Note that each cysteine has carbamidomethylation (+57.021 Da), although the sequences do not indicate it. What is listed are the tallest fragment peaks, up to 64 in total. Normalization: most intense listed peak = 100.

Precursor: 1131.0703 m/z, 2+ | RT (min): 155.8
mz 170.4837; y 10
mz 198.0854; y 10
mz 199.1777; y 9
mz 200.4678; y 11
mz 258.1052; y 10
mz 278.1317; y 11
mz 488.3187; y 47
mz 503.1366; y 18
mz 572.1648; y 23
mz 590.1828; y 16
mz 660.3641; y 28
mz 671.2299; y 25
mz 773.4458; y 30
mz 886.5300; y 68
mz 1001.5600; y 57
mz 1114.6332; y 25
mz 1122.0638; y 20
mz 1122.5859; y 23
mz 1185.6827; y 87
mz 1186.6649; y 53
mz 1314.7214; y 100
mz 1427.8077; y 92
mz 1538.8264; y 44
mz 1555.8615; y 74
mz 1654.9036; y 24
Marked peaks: y4 at 488.3187, y6 at 660.3641, y7 at 773.4458, y8 at 886.5300, y9 at 1001.5600, y10 at 1114.6332, y11 at 1185.6827, y12 at 1314.7214, y13 at 1427.8077, y14 at 1555.8615, b2 at 258.1052, y14-NH3 at 1538.8264, b4-NH3 at 503.1366, b5-NH3 at 590.1828, parent-H2O^2+ at 1122.0638
Proposed peptides:
#1 QEDM(+15.99)SVQLEALDILGDLLSR (confidence 99%)
Mods: oxidation on M4
Monoisotopic mass: 2260.1257 Da
Share of listed intensity explained: 78%
Bonds covered: 11 of 19
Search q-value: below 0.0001
Neutral mass: 2260.126 Da
Order taken from the database: Q1-E2, D3-V6, G15-D16, L17-R20

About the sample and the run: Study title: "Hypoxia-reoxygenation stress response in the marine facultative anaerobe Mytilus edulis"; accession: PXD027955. The sample was taken from Mytilus edulis. Conditions of this sample: material: digestive gland mitochondria; extract: phosphoprotein enrichment; treatment: hypoxia-reoxygenation (10 min anoxia, 15 min reoxygenation). Peptides were produced with trypsin as the protease. Acquired on Q Exactive.